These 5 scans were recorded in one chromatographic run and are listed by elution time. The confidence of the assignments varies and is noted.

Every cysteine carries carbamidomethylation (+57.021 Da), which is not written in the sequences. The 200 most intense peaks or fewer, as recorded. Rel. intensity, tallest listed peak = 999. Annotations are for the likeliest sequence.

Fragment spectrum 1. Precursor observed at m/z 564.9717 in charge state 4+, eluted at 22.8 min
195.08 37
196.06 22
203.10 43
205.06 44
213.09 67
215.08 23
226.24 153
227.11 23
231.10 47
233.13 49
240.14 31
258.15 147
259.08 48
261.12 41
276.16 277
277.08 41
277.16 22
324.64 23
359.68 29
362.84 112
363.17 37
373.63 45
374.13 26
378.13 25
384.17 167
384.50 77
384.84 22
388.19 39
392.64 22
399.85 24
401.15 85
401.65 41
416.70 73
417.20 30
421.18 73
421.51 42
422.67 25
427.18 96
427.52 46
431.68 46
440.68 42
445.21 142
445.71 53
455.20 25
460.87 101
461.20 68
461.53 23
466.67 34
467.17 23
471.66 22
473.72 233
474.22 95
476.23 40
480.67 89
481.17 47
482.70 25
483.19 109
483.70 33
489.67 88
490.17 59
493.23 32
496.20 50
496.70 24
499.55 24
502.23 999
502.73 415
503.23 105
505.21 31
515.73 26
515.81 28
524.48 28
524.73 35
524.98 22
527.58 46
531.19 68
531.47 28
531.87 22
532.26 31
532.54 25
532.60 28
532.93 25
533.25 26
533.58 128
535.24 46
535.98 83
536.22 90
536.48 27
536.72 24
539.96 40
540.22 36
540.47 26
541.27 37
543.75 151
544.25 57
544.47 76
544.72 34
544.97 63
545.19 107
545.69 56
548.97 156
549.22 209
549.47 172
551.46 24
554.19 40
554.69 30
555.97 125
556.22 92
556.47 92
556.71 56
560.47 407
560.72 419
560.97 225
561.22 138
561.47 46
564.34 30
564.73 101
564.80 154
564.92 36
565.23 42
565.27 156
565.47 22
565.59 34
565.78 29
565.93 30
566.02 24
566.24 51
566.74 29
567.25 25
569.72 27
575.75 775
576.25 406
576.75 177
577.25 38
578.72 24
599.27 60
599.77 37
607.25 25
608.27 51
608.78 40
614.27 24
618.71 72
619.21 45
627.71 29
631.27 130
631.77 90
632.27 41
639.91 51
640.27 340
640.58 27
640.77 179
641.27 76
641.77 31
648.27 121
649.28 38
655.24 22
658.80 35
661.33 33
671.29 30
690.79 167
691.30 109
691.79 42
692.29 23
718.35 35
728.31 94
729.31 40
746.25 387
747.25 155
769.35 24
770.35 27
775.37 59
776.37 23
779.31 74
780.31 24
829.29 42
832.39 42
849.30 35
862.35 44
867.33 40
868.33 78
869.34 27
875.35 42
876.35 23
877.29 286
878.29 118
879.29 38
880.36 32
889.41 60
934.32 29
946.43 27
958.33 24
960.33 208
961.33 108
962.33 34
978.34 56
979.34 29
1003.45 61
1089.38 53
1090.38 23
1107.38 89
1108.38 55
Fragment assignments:
y12++	502.23
y13++	575.75
precursor-NH3++++	560.72
y12++ isotope	502.73
precursor-H2O++++	560.47
y13++ isotope	576.25
b6	746.25
y14++	640.27
b7	877.29
y2	276.16
y11++	473.72
precursor-NH3++++ isotope	560.97
precursor-CH4SO++++ isotope	549.22
b8-H2O	960.33
y14++ isotope	640.77
y13++ 2nd isotope	576.75
precursor-CH4SO++++ 2nd isotope	549.47
y13+++	384.17
y15++	690.79
precursor-CH4SO++++	548.97
b6 isotope	747.25
y13-CH4SO++	543.75
y2-H2O	258.15
y10++	445.21
precursor-NH3++++ 2nd isotope	561.22
y14-H2O++	631.27
b6-H3PO4	648.27
b7 isotope	878.29
y15++ isotope	691.30
b8-H2O isotope	961.33
b9-H2O++	545.19
y12++ 2nd isotope	503.23
y15+++	460.87
y14+++	427.18
y11++ isotope	474.22
y14-H2O++ isotope	631.77
b9	1107.38
b8-H2O++	480.67
b8++	489.67
y13+++ isotope	384.50
y14++ 2nd isotope	641.27
b7-H3PO4	779.31
y9++	416.70
b10-H2O++	618.71
y15+++ isotope	461.20
int(TE-H2O)	213.09
y12	1003.45
y10	889.41
y8	775.37
b8++ isotope	490.17
y13-CH4SO++ isotope	544.25
b8	978.34
b9-H2O++ isotope	545.69
b9 isotope	1108.38
b9-H2O	1089.38
y10++ isotope	445.71
y14-CH4SO++	608.27
int(EM[Oxidation]-H2O)	259.08
b8-H2O++ isotope	481.17
int(TE)	231.10
precursor-NH3++++ 3rd isotope	561.47
y14+++ isotope	427.52
b6++	373.63
b10-H2O++ isotope	619.21
int(M[Oxidation]G)	205.06
int(TE-CO)	203.10
y9	832.39
b8-H3PO4++	440.68
y15++ 2nd isotope	691.79
y14-H2O++ 2nd isotope	632.27
int(EM[Oxidation])	277.08
b4-H3PO4	476.23
b9++	554.19
y14-CH4SO++ isotope	608.78
y8++	388.19
b6-H3PO4 isotope	649.28
b7 2nd isotope	879.29
y13++ 3rd isotope	577.25
y15-CH4SO++	658.80
a7	849.30
y7	718.35
b8-H2O 2nd isotope	962.33
y6	661.33
b8-H3PO4	880.36
y12-H2O++	493.23
y14++ 3rd isotope	641.77
b9-H3PO4++	505.21
y9++ isotope	417.20
b9++ isotope	554.69
b10++	627.71
y7++	359.68
b8 isotope	979.34
y11	946.43
b5-H3PO4	533.25
b6++ isotope	374.13
int(TEM[Oxidation])	378.13
b10-H3PO4++	578.72
b7-H3PO4 isotope	780.31
y15++ 3rd isotope	692.29
y8 isotope	776.37
b6-H3PO4++	324.64
b9-H2O isotope	1090.38
b2-NH3	227.11
y15+++ 2nd isotope	461.53
y13+++ 2nd isotope	384.84
y2 isotope	277.16
Peptide: SRS[Phospho]YGDMTEM[Oxidation]GGGGGGGGRDEK, possible / S[Phospho]RSYGDMTEM[Oxidation]GGGGGGGGRDEK, possible

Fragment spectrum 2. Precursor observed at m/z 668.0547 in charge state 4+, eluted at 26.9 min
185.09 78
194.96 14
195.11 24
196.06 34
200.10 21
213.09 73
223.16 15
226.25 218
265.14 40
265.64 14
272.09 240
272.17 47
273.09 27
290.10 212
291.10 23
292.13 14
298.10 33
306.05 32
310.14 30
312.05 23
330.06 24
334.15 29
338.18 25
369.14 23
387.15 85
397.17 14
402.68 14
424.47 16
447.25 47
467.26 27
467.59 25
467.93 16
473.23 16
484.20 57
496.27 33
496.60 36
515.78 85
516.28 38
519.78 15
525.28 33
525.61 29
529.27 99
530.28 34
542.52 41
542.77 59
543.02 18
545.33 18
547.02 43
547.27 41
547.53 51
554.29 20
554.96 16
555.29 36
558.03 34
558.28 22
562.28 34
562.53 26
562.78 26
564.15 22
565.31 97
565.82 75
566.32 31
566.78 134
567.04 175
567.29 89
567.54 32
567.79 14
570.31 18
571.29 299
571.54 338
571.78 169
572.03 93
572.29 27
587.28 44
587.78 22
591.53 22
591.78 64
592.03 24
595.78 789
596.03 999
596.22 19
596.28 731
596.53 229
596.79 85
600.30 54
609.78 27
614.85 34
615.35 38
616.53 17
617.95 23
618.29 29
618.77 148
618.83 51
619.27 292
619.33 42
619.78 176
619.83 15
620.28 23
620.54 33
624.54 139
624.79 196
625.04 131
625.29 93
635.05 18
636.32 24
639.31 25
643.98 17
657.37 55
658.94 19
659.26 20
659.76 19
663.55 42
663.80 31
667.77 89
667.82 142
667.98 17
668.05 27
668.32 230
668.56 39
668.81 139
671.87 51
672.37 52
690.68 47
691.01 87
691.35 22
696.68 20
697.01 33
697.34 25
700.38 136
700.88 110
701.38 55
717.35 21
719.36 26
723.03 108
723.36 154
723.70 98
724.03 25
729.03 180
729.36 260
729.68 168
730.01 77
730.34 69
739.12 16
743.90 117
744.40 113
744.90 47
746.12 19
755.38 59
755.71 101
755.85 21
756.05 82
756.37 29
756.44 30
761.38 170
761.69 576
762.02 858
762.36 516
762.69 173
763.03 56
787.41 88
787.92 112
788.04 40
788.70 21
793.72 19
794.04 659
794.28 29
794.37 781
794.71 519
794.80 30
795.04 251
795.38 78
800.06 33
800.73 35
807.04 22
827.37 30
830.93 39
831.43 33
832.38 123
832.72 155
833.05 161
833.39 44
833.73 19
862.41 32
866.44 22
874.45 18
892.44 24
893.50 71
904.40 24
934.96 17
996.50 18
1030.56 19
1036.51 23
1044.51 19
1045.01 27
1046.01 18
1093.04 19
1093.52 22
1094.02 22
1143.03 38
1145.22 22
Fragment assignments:
y23++++ isotope	596.03
y22+++ isotope	762.02
y23++++	595.78
y23+++ isotope	794.37
y23++++ 2nd isotope	596.28
y23+++	794.04
y22+++	761.69
y23+++ 2nd isotope	794.71
y22+++ 2nd isotope	762.36
y23+++ 3rd isotope	795.04
b3-H2O	272.09
y23++++ 3rd isotope	596.53
b3	290.10
y24++++ isotope	624.79
y22+++ 3rd isotope	762.69
y24++++	624.54
y13++	700.38
y24++++ 2nd isotope	625.04
y14++	743.90
y14++ isotope	744.40
y15++ isotope	787.92
y13++ isotope	700.88
y5	529.27
y10++	565.31
y24++++ 3rd isotope	625.29
y15++	787.41
b4	387.15
y9++	515.78
y10++ isotope	565.82
y8	893.50
b5	484.20
y13++ 2nd isotope	701.38
y6	657.37
y12++ isotope	672.37
y12++	671.87
y8++	447.25
y14++ 2nd isotope	744.90
precursor-H2O++++	663.55
y5++	265.14
y16++	830.93
y9++ isotope	516.28
y11++ isotope	615.35
y14+++ isotope	496.60
y5 isotope	530.28
y11++	614.85
y15+++	525.28
y14+++	496.27
y16++ isotope	831.43
precursor-NH3++++	663.80
y10++ 2nd isotope	566.32
int(DPP)	310.14
y7	756.44
y15+++ isotope	525.61
y21-H3PO4++ isotope	1045.01
y13+++	467.26
b3-H2O isotope	273.09
precursor++++	668.05
y13+++ isotope	467.59
b3 isotope	291.10
b4-H2O	369.14
y16+++	554.29
y22-H3PO4++	1093.04
y9	1030.56
y21-H3PO4++	1044.51
y17++	874.45
y13+++ 2nd isotope	467.93
int(SDPP)	397.17
y5++ isotope	265.64
Peptide: SSDPPPS[Phospho]SSSSSSGNVVHHVKPAGER, unlikely / SSDPPPSS[Phospho]SSSSSGNVVHHVKPAGER, unlikely / SSDPPPSSS[Phospho]SSSSGNVVHHVKPAGER, unlikely / SSDPPPSSSS[Phospho]SSSGNVVHHVKPAGER, unlikely

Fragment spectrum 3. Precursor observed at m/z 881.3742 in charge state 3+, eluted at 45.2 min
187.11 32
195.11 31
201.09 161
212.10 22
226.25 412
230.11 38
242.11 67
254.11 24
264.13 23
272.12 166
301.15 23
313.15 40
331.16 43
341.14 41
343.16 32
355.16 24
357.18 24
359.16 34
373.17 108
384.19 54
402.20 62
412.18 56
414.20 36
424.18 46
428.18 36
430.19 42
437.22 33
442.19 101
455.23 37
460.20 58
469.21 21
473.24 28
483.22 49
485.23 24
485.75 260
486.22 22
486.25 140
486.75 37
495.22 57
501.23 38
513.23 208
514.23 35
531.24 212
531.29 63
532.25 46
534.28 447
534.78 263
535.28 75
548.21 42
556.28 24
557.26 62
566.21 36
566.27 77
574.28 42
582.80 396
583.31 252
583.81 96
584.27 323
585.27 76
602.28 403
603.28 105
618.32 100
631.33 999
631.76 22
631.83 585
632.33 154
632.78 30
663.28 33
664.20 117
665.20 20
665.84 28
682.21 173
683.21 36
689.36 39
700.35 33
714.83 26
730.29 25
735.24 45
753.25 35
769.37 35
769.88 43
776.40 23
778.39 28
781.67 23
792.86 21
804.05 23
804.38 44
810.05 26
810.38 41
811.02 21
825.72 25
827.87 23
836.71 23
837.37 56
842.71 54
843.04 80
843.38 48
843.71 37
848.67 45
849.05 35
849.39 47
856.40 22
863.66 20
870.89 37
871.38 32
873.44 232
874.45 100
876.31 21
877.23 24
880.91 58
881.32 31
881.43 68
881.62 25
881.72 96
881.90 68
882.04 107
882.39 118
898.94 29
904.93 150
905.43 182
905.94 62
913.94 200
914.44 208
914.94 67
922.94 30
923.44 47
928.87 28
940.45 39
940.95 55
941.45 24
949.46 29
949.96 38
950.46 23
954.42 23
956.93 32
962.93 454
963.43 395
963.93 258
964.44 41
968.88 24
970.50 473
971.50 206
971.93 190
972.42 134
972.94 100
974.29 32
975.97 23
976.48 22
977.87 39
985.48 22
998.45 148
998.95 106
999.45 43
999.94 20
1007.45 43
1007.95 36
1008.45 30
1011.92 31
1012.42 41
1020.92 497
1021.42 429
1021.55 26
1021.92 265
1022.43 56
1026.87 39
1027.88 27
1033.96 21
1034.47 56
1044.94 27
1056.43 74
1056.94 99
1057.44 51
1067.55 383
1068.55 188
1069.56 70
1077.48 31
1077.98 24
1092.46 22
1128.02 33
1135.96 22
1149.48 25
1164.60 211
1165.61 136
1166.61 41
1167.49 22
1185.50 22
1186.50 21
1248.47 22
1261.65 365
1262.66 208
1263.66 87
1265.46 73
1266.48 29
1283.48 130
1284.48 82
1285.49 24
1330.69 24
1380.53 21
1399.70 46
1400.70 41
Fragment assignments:
y13++	631.33
y13++ isotope	631.83
y20++	1020.92
y10	970.50
y11++	534.28
y20++ isotope	1021.42
b7	602.28
y12++	582.80
y11	1067.55
y13	1261.65
b7-H2O	584.27
y20++ 2nd isotope	1021.92
y11++ isotope	534.78
y10++	485.75
y12++ isotope	583.31
y9	873.44
b6	531.24
y12	1164.60
b6-H2O	513.23
y13 isotope	1262.66
y10 isotope	971.50
y20-H3PO4++	971.93
y11 isotope	1068.55
b3	272.12
b2	201.09
y13++ 2nd isotope	632.33
y10++ isotope	486.25
y12 isotope	1165.61
b14-H3PO4	1283.48
b4	373.17
b7 isotope	603.28
b5-H2O	442.19
y9 isotope	874.45
y6	618.32
y21++ isotope	1056.94
y12++ 2nd isotope	583.81
y13 2nd isotope	1263.66
b14-H3PO4 isotope	1284.48
b7-H2O isotope	585.27
y11++ 2nd isotope	535.28
y21++	1056.43
y11 2nd isotope	1069.56
int(SGP)	242.11
y5	531.29
b5	460.20
y20++ 3rd isotope	1022.43
y21++ 2nd isotope	1057.44
b6 isotope	532.25
int(ATSA)	331.16
y21-H3PO4++	1007.45
a7	574.28
y20-H2O++ isotope	1012.42
y12 2nd isotope	1166.61
int(ASGP)	313.15
y7	689.36
int(SAA)	230.11
y10++ 2nd isotope	486.75
y21-H3PO4++ isotope	1007.95
b6-H2O isotope	514.23
y9++	437.22
int(APSS)	343.16
y20-H2O++	1011.92
int(PP)	195.11
y21-H3PO4++ 2nd isotope	1008.45
y18++	928.87
y14-H3PO4++	665.84
y14++	714.83
b4-H2O	355.16
b3-H2O	254.11
int(GPTT)	357.18
y6-NH3++	301.15
y8	776.40
int(SAA-H2O)	212.10
b15-H3PO4	1380.53
y16-H2O++	792.86
Peptide: AEATSAAPSSS[Phospho]SSS[Phospho]PPPPPSASGPTTR, unlikely / AEATSAAPSS[Phospho]SSSS[Phospho]PPPPPSASGPTTR, unlikely / AEATSAAPSSSS[Phospho]SS[Phospho]PPPPPSASGPTTR, unlikely / AEATSAAPS[Phospho]SSSSS[Phospho]PPPPPSASGPTTR, unlikely

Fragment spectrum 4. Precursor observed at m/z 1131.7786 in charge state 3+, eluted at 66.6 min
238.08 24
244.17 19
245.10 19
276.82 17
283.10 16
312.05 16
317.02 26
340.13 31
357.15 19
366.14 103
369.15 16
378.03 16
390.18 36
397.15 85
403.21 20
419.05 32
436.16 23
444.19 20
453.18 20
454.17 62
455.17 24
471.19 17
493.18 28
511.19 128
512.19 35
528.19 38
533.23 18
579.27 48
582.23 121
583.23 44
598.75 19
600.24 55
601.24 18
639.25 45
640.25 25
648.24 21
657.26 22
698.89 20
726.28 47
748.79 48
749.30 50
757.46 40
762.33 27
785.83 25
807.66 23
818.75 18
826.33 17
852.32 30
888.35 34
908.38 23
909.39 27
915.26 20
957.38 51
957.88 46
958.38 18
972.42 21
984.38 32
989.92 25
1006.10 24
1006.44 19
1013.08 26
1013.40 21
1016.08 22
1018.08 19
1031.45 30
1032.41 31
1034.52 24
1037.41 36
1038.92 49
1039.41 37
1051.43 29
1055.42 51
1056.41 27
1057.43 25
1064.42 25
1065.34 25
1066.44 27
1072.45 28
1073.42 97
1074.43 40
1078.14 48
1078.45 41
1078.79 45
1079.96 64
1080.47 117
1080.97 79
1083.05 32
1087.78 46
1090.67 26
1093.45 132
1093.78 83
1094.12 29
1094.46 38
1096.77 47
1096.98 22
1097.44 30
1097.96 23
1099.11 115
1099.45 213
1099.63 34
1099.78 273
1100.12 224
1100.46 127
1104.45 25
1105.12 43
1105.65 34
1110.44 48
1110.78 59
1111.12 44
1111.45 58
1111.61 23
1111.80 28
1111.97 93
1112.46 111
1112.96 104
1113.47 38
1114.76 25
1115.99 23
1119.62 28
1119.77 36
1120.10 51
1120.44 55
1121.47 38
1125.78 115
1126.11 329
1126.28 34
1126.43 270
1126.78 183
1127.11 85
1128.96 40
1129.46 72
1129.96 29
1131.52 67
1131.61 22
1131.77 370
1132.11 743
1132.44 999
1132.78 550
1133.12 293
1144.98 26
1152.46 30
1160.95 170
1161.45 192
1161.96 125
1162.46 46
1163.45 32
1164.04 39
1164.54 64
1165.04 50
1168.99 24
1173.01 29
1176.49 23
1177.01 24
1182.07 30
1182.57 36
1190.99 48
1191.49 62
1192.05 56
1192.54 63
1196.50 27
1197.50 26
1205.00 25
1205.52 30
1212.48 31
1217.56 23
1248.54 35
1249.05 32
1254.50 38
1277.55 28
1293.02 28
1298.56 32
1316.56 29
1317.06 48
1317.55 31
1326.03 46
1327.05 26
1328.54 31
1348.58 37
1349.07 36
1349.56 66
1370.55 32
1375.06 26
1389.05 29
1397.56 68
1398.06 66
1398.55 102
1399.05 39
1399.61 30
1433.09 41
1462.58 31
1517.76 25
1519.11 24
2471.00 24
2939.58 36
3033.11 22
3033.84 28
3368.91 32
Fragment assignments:
precursor-NH3+++	1126.11
precursor-H3PO4+++ 2nd isotope	1099.78
precursor-H3PO4+++ 3rd isotope	1100.12
precursor-H3PO4+++ isotope	1099.45
y20++ isotope	1161.45
y20++	1160.95
b8-H2O	511.19
y20++ 2nd isotope	1161.96
b9-H2O	582.23
precursor-H3PO4+++	1099.11
precursor-H2O+++	1125.78
y20-H3PO4++ isotope	1112.46
y20-H3PO4++ 2nd isotope	1112.96
y27++ 2nd isotope	1398.55
b16	1073.42
y20-H3PO4++	1111.97
b6-H2O	397.15
y20-CH4SO++ isotope	1129.46
y27++	1397.56
y27++ isotope	1398.06
y27-H3PO4++ 2nd isotope	1349.56
b7-H2O	454.17
precursor-CH4SO+++ isotope	1110.78
precursor-CH4SO+++ 3rd isotope	1111.45
b9	600.24
b16-H2O	1055.42
y17++	957.38
y12++ isotope	749.30
y18++	1038.92
precursor-CH4SO+++	1110.44
y12++	748.79
b11-H2O	726.28
y17++ isotope	957.88
y20++ 3rd isotope	1162.46
b10-H2O	639.25
precursor-CH4SO+++ 2nd isotope	1111.12
b9-H2O isotope	583.23
y28++	1433.09
y20-CH4SO++	1128.96
b16 isotope	1074.43
y27++ 3rd isotope	1399.05
y20-H3PO4++ 3rd isotope	1113.47
y27-H3PO4++	1348.58
y18++ isotope	1039.41
y3	390.18
y27-H3PO4++ isotope	1349.07
b8-H2O isotope	512.19
b13	888.35
b15-H2O	984.38
b5-H2O	340.13
b19-H2O	1462.58
b17-H2O	1152.46
y27-NH3++	1389.05
y20-CH4SO++ 2nd isotope	1129.96
y9-NH3	1066.44
y10-H2O	1196.50
y10-H2O isotope	1197.50
b10-H2O isotope	640.25
y18-H3PO4++	989.92
b7-H2O isotope	455.17
y17-H3PO4++	908.38
b10	657.26
int(PM[Oxidation])	245.10
y10-H2O++	598.75
b9 isotope	601.24
y9-H2O++	533.23
y17++ 2nd isotope	958.38
b4-H2O	283.10
Peptide: EGGGGGGGAGSGSGGAPM[Oxidation]YGGGM[Oxidation]VTT[Phospho]MGHQFSHHFS, unlikely / EGGGGGGGAGSGSGGAPM[Oxidation]YGGGM[Oxidation]VT[Phospho]TMGHQFSHHFS, unlikely / EGGGGGGGAGSGSGGAPM[Oxidation]YGGGM[Oxidation]VTTMGHQFS[Phospho]HHFS, unlikely

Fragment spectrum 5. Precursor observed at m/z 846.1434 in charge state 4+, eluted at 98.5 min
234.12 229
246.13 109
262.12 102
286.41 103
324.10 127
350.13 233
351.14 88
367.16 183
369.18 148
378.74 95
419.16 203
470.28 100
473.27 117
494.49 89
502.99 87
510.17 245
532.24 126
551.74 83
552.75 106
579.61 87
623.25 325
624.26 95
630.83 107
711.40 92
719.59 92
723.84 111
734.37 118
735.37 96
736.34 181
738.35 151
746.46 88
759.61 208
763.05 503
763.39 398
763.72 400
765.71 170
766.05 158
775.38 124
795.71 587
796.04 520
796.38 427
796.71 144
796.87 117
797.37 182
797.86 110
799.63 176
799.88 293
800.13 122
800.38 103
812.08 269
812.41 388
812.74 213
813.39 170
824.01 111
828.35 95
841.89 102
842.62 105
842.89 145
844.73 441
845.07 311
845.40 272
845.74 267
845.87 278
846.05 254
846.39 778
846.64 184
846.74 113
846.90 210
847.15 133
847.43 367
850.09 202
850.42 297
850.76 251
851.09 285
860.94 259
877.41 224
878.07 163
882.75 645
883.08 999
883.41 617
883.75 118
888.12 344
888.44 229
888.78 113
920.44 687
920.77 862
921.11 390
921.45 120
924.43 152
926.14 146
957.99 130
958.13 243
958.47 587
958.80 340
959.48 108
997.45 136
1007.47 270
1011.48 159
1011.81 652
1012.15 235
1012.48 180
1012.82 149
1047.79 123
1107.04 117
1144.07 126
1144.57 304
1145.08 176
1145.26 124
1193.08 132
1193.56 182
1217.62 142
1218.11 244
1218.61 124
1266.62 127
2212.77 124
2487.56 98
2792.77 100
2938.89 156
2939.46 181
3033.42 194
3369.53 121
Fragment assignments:
y25+++ isotope	883.08
y26+++ isotope	920.77
y26+++	920.44
y25+++	882.75
y25+++ 2nd isotope	883.41
y23+++	795.71
y27+++ isotope	958.47
y23+++ isotope	796.04
y23+++ 2nd isotope	796.38
y26+++ 2nd isotope	921.11
y27+++ 2nd isotope	958.80
b5	623.25
y23-H3PO4++ isotope	1144.57
y29++++ isotope	799.88
b4	510.17
y24-H3PO4++ isotope	1218.11
y27+++	958.13
b3	350.13
b6	736.34
y29++++	799.63
y23-H3PO4++ 2nd isotope	1145.08
y28+++	1011.48
y21+++	738.35
y23+++ 3rd isotope	796.71
y24-H3PO4++	1217.62
b8	997.45
y23++	1193.08
y19-H3PO4++	957.99
y23-H3PO4++	1144.07
y24-H3PO4++ 2nd isotope	1218.61
y29++++ 2nd isotope	800.13
y26+++ 3rd isotope	921.45
y25+++ 3rd isotope	883.75
y21++	1107.04
y5	473.27
y13-H3PO4++	630.83
y29++++ 3rd isotope	800.38
precursor-NH3++++	841.89
b3 isotope	351.14
Peptide: DAYCLLNFGDSITTDHISPAGS[Phospho]IHKDSPAAK, unlikely / DAYCLLNFGDSITTDHIS[Phospho]PAGSIHKDSPAAK, unlikely / DAYCLLNFGDSITTDHISPAGSIHKDS[Phospho]PAAK, unlikely

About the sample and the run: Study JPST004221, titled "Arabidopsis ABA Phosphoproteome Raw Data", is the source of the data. The sample under study is from Arabidopsis thaliana. The study tracks how the Arabidopsis phosphoproteome responds to abscisic acid over time in shoots and roots. Two-week-old wild-type Col-0 seedlings were treated with 50 µM ABA for 0, 15, 30 and 90 min, with three independent biological replicates per condition. Recorded for this sample: strain: Col-0; genotype: wild type; material: shoot; treatment: abscisic acid (ABA); dose: 50 µM; time: 90 min; extract: phosphopeptide enrichment (HAMMOC). Protease: trypsin. Acquired on Q Exactive with HCD.